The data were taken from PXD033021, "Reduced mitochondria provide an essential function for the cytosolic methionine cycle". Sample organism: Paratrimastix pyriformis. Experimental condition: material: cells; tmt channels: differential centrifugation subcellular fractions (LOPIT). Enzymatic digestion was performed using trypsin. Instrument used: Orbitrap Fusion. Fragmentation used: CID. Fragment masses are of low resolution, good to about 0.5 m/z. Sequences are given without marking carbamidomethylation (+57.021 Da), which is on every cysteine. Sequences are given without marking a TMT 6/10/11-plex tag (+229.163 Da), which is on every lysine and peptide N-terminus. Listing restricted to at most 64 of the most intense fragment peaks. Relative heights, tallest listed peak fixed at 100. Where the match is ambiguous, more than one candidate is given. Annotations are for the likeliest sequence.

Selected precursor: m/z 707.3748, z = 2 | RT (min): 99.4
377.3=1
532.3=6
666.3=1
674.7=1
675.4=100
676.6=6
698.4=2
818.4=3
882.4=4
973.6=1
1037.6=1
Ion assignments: 532.3 y4, 882.4 b6, 698.4 parent-H2O++, 377.3 b1
Peptide: FAGTM(ox)EPLFR 0.60